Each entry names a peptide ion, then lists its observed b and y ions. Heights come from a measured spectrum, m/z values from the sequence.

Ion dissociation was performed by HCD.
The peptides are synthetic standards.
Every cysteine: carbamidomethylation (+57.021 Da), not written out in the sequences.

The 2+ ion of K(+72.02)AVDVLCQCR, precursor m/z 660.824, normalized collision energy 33
```
* 175.119 = 69 y1
* 272.160 = 85 b2
* 371.229 = 100 b3
* 486.256 = 42 b4
* 585.324 = 13 b5
```

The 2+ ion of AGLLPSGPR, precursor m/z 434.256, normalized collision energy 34
```
* 129.066 = 2 b2
* 175.119 = 14 y1
* 242.150 = 28 b3
* 257.143 = 12 y5(2+)
* 272.172 = 2 y2
* 313.685 = 1 y6(2+)
* 329.193 = 4 y3
* 355.234 = 1 b4
* 416.225 = 10 y4
* 513.278 = 100 y5
* 626.362 = 13 y6
* 739.446 = 2 y7
* 796.468 = 2 y8
```

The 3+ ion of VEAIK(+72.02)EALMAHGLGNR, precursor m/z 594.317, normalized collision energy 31
```
* 175.119 = 100 y1
* 229.118 = 85 b2
* 289.162 = 1 y2
* 300.155 = 66 b3
* 307.181 = 2 b5(2+)
* 362.696 = 14 y7(2+)
* 413.239 = 4 b4
* 428.216 = 26 y8(2+)
* 459.267 = 19 y4
* 484.758 = 9 y9(2+)
* 516.289 = 64 y5
* 520.277 = 24 y10(2+)
* 564.802 = 2 b10(2+)
* 584.798 = 47 y11(2+)
* 613.356 = 15 b5
* 653.348 = 25 y6
* 684.856 = 62 y12(2+)
* 718.384 = 6 b13(2+)
* 724.385 = 37 y7
* 776.917 = 14 y14(2+)
* 855.425 = 24 y8
* 968.509 = 17 y9
* 1039.547 = 24 y10
* 1168.589 = 14 y11
```

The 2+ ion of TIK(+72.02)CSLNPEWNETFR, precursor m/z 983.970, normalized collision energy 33
```
* 175.119 = 19 y1
* 215.139 = 7 b2
* 322.187 = 4 y2
* 415.255 = 18 b3
* 423.235 = 7 y3
* 552.278 = 3 y4
* 666.321 = 12 y5
* 852.400 = 19 y6
* 981.442 = 6 y7
* 1078.495 = 100 y8
* 1192.538 = 35 y9
* 1305.622 = 15 y10
* 1392.654 = 24 y11
```

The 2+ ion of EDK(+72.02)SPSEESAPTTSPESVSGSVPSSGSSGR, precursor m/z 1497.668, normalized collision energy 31
```
* 175.119 = 11 y1
* 232.140 = 1 y2
* 406.204 = 1 y4
* 445.193 = 1 b3
* 463.226 = 11 y5
* 532.225 = 1 b4
* 550.258 = 4 y6
* 734.343 = 100 y8
* 833.411 = 7 y9
* 845.352 = 2 b7
* 920.443 = 2 y10
* 974.395 = 4 b8
* 977.465 = 15 y11
* 1064.497 = 12 y12
* 1132.464 = 3 b10
* 1163.565 = 1 y13
* 1250.597 = 2 y14
* 1410.613 = 3 b29(2+)
* 1476.693 = 15 y16
* 1563.724 = 4 y17
* 1664.772 = 1 y18
* 1862.873 = 17 y20
```

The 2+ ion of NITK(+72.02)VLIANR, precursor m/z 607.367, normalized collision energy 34
```
* 175.119 = 14 y1
* 228.134 = 23 b2
* 289.162 = 6 y2
* 329.182 = 6 b3
* 360.199 = 24 y3
* 371.229 = 1 b6(2+)
* 443.279 = 1 y7(2+)
* 473.283 = 28 y4
* 493.803 = 2 y8(2+)
* 529.298 = 3 b4
* 586.367 = 53 y5
* 628.366 = 4 b5
* 685.436 = 68 y6
* 741.451 = 1 b6
* 854.535 = 1 b7
* 885.552 = 34 y7
* 986.599 = 100 y8
```

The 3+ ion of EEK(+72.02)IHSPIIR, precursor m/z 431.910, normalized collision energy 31
```
* 175.119 = 34 y1
* 249.674 = 52 y4(2+)
* 259.092 = 3 b2
* 288.203 = 29 y2
* 293.190 = 7 y5(2+)
* 361.719 = 43 y6(2+)
* 401.287 = 19 y3
* 418.261 = 28 y7(2+)
* 459.209 = 4 b3
* 498.340 = 100 y4
* 518.319 = 45 y8(2+)
* 572.293 = 1 b4
* 582.840 = 4 y9(2+)
* 585.372 = 63 y5
* 709.352 = 1 b5
* 722.431 = 19 y6
* 796.384 = 1 b6
* 835.515 = 4 y7
```

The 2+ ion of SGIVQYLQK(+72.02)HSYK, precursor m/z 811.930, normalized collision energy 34
```
* 147.113 = 32 y1
* 258.145 = 100 b3
* 310.176 = 13 y2
* 357.213 = 21 b4
* 397.208 = 20 y3
* 534.267 = 31 y4
* 648.335 = 6 b6
* 734.383 = 16 y5
* 862.442 = 12 y6
* 975.526 = 23 y7
* 1138.589 = 25 y8
* 1266.648 = 12 y9
```

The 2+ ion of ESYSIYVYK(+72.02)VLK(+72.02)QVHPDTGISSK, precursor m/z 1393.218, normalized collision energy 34
```
* 147.113 = 3 y1
* 217.082 = 5 b2
* 234.145 = 4 y2
* 321.177 = 19 y3
* 380.145 = 10 b3
* 434.261 = 2 y4
* 467.177 = 13 b4
* 491.282 = 7 y5
* 580.261 = 8 b5
* 592.330 = 24 y6
* 707.357 = 9 y7
* 709.366 = 1 b11(2+)
* 743.325 = 8 b6
* 790.936 = 1 y14(2+)
* 804.410 = 100 y8
* 809.424 = 1 b12(2+)
* 842.393 = 8 b7
* 890.994 = 2 y15(2+)
* 941.469 = 42 y9
* 972.525 = 4 y16(2+)
* 991.517 = 1 b15(2+)
* 1005.456 = 3 b8
* 1022.060 = 2 y17(2+)
* 1040.537 = 18 y10
* 1103.591 = 2 y18(2+)
* 1168.596 = 15 y11
* 1203.649 = 1 y20(2+)
* 1205.573 = 4 b9
* 1304.641 = 3 b10
* 1368.712 = 29 y12
* 1417.725 = 2 b11
* 1481.796 = 32 y13
* 1580.864 = 25 y14
* 1780.980 = 14 y15
* 1944.044 = 16 y16
* 1982.027 = 1 b15
```

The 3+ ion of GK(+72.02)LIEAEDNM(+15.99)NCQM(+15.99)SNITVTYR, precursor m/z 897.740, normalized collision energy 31
```
* 175.119 = 37 y1
* 258.145 = 100 b2
* 338.182 = 23 y2
* 371.229 = 72 b3
* 439.230 = 90 y3
* 484.313 = 11 b4
* 538.298 = 22 y4
* 613.356 = 4 b5
* 614.803 = 2 y10(2+)
* 639.346 = 71 y5
* 684.393 = 14 b6
* 752.430 = 27 y6
* 866.473 = 20 y7
* 928.462 = 2 b8
* 939.893 = 4 y15(2+)
* 953.505 = 32 y8
* 1039.932 = 4 y17(2+)
* 1077.461 = 4 b18(2+)
* 1100.541 = 10 y9
* 1160.996 = 2 y19(2+)
* 1189.541 = 4 b10
* 1259.051 = 1 b21(2+)
* 1303.583 = 3 b11
* 1591.673 = 2 b13
```

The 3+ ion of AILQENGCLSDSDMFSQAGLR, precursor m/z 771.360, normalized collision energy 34
```
* 175.119 = 100 y1
* 185.128 = 36 b2
* 288.203 = 10 y2
* 298.213 = 10 b3
* 345.224 = 28 y3
* 416.262 = 34 y4
* 426.271 = 8 b4
* 544.320 = 19 y5
* 555.314 = 7 b5
* 631.352 = 86 y6
* 669.357 = 8 b6
* 726.378 = 9 b7
* 778.421 = 73 y7
* 793.851 = 4 y14(2+)
* 886.409 = 7 b8
* 909.461 = 30 y8
* 999.493 = 6 b9
* 1024.488 = 19 y9
* 1064.475 = 35 y19(2+)
* 1111.520 = 14 y10
* 1226.547 = 10 y11
* 1313.579 = 13 y12
```

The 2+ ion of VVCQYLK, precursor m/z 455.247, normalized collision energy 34
```
* 147.113 = 59 y1
* 199.144 = 14 b2
* 260.197 = 18 y2
* 423.260 = 23 y3
* 551.319 = 14 y4
* 711.349 = 100 y5
* 810.418 = 37 y6
```

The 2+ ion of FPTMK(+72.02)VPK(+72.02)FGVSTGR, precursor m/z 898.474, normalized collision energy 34
```
* 175.119 = 14 y1
* 232.140 = 2 y2
* 245.128 = 6 b2
* 333.188 = 2 y3
* 346.176 = 7 b3
* 420.220 = 3 y4
* 477.217 = 3 b4
* 510.777 = 4 y9(2+)
* 576.310 = 5 y6
* 677.333 = 9 b5
* 723.378 = 5 y7
* 776.401 = 4 b6
* 776.414 = 4 y13(2+)
* 923.495 = 3 y8
* 1020.547 = 100 y9
* 1119.616 = 33 y10
* 1319.732 = 15 y11
* 1450.772 = 8 y12
* 1551.820 = 12 y13
```

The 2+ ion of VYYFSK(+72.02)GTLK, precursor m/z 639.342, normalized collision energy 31
```
* 147.113 = 12 y1
* 260.197 = 7 y2
* 263.139 = 62 b2
* 353.211 = 1 y6(2+)
* 361.245 = 4 y3
* 418.266 = 19 y4
* 426.202 = 7 b3
* 426.745 = 2 y7(2+)
* 508.277 = 2 y8(2+)
* 573.271 = 1 b4
* 589.808 = 1 y9(2+)
* 618.382 = 13 y5
* 705.414 = 55 y6
* 852.483 = 61 y7
* 917.440 = 1 b7
* 1015.546 = 100 y8
* 1018.488 = 1 b8
* 1178.609 = 13 y9
```